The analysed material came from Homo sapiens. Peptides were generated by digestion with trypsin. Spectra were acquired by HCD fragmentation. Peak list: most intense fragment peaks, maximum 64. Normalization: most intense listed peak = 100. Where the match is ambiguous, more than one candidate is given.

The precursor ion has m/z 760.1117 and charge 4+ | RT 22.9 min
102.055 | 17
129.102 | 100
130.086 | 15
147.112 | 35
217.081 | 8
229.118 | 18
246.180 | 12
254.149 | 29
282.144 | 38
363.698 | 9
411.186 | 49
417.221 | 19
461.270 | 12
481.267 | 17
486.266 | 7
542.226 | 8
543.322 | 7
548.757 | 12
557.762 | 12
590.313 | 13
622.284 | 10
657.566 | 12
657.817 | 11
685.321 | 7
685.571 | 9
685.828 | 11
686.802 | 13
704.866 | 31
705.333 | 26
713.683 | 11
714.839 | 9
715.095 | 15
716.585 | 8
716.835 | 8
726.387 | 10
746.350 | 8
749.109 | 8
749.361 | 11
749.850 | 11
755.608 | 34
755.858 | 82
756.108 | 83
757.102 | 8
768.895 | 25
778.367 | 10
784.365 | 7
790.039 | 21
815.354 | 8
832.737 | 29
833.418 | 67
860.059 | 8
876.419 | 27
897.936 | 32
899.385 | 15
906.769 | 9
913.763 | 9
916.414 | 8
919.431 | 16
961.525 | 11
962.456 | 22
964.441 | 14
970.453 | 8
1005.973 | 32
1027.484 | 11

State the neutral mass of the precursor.
First m/z − 1.00728, then × 4: 3036.418 Da.

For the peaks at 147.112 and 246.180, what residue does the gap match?
A gap of 99.068 fits valine (V), residue mass 99.068.

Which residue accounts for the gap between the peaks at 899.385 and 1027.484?
The gap is 128.099, which matches lysine (K), residue mass 128.095.

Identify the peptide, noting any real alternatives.
- (pyro)-QAVEMKNDKSEEEQSSSSVKKDETNVK (0.99)

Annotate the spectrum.
129.102  y1-H2O
756.108  parent-NH3⁴⁺ iso1
755.858  parent-NH3⁴⁺
833.418  y15²⁺
411.186  b4
282.144  b3
147.112  y1
755.608  parent-H2O⁴⁺
1005.973  y18²⁺
897.936  y16²⁺
704.866  y13²⁺
832.737  y22³⁺
254.149  a3
876.419  y23³⁺
705.333  y6
768.895  y14²⁺
962.456  y17²⁺
790.039  y21³⁺
417.221  y7²⁺
229.118  internal VE
481.267  y8²⁺
102.055  immonium E
919.431  y24³⁺
899.385  b8
130.086  y1-NH3
964.441  b26³⁺
686.802  b12²⁺
590.313  y5
548.757  b10-H2O²⁺
557.762  b10²⁺
461.270  y4
246.180  y2
961.525  y8
713.683  y19³⁺
1027.484  b9
778.367  b21³⁺
622.284  b11²⁺
542.226  b5
815.354  b14²⁺
217.081  internal SE
784.365  b7
486.266  internal KNDK